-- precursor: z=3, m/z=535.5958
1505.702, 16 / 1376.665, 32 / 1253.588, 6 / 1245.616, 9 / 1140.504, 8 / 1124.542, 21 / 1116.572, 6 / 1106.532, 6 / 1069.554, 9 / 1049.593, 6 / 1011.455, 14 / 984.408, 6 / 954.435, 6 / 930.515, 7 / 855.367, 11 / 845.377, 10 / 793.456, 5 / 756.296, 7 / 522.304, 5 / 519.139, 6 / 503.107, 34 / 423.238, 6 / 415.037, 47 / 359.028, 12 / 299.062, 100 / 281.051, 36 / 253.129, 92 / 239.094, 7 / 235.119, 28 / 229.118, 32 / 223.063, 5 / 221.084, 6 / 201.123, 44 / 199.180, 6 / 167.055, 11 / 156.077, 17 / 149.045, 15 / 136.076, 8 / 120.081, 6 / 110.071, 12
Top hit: VEMEDAHTAVVGIPH
Confidence: near certain
Alternative assignments: none
Mods: none; Theoretical neutral mass: 1603.7664 Da; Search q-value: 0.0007; Protein: Protein phosphatase 1B (PPM1B, O75688); Location: 34-48; Specificity: one end was not made by the enzyme
Peak identities: y1+ +H = 156.077; y2+ +P = 253.129; y4+ +GI = 423.238; y5+ +V = 522.304; y8+ +TAV = 793.456; y9+ +H = 930.515; y11+ +DA = 1116.572; y12+ +E = 1245.616; y13+ +M = 1376.665; y14+ +E = 1505.702; b2+ +VE = 229.118; b9+ = 984.408; y2-H2O+ = 235.119; a2+ = 201.123; Imm-H = 110.071

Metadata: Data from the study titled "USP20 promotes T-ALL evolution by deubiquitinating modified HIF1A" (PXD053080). The sample was taken from Homo sapiens. Conditions of this sample: material: cell lysate immunoprecipitate; genotype: USP20-Flag overexpression; treatment: control IgG pull-down. The proteins underwent trypsin digestion. Mass spectrometer: Orbitrap Exploris 480. Fragment peaks have been charge-reduced to 1+ wherever their charge could be determined.